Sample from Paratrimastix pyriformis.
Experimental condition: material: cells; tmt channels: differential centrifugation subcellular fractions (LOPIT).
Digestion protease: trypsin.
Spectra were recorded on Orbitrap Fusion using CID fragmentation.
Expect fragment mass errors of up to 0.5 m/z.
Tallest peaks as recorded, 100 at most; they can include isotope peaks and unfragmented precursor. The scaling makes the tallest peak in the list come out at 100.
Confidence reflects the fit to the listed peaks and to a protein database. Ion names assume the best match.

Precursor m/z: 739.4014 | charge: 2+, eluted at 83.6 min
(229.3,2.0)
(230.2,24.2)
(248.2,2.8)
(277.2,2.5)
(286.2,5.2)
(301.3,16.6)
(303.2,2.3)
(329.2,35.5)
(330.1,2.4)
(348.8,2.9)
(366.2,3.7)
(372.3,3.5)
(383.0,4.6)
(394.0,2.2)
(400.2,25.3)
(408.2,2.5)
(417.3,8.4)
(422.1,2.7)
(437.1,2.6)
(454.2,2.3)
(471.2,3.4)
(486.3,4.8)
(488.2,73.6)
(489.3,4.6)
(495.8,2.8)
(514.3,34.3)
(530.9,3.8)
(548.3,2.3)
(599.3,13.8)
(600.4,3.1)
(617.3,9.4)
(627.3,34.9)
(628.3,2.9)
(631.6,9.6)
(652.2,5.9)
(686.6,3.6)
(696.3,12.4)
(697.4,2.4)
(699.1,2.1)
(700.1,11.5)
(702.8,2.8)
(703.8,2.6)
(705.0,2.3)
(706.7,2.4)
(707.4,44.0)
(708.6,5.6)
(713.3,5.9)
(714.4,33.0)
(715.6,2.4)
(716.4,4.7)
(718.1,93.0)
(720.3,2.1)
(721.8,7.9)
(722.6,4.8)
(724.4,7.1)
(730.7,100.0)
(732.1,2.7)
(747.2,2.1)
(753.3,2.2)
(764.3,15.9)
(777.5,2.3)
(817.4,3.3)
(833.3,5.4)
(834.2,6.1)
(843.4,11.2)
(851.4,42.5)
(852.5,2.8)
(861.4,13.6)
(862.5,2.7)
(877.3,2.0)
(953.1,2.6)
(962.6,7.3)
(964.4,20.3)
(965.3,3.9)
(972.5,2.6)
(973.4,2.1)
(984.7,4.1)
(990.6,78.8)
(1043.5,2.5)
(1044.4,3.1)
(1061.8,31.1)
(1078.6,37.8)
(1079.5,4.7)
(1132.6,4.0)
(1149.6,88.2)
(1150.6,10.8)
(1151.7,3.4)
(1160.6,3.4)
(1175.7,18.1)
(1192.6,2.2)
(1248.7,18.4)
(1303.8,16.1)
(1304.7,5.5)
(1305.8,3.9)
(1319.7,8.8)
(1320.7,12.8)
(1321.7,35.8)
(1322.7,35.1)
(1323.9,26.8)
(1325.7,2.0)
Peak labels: 303.2 -> y2 | 488.2 -> y4 | 617.3 -> y5 | 764.3 -> y6 | 851.4 -> y7 | 964.4 -> y8 | 1078.6 -> y9 | 1149.6 -> y10 | 329.2 -> b1 | 400.2 -> b2 | 514.3 -> b3 | 627.3 -> b4 | 714.4 -> b5 | 861.4 -> b6 | 990.6 -> b7 | 1175.7 -> b9 | 1303.8 -> b10 | 286.2 -> y2-NH3 | 471.2 -> y4-NH3 | 833.3 -> y7-H2O | 1132.6 -> y10-NH3 | 696.3 -> b5-H2O | 843.4 -> b6-H2O | 972.5 -> b7-H2O | 1043.5 -> b8-H2O | 301.3 -> a1 | 372.3 -> a2 | 486.3 -> a3 | 417.3 -> y3 or y7-H2O++ | 599.3 -> a4 or y5-H2O | 730.7 -> p-H2O++ | 489.3 -> y4 isotope | 628.3 -> b4 isotope | 852.5 -> y7 isotope | 862.5 -> b6 isotope | 965.3 -> y8 isotope | 1079.5 -> y9 isotope | 1150.6 -> y10 isotope | 1304.7 -> b10 isotope
Candidates, best first: {"(tmt)-VANLSFEANQR": 0.99}
Molecular formula: C61[13C]4H105N18[15N]O20; Theoretical neutral mass: 1476.7888 Da; Precursor mass error: -0.4 ppm; Backbone bonds with an ion: 9 of 10; Protein's organism: Paratrimastix pyriformis; Measured neutral mass: 1476.788 Da; Order taken from the database: A8-N9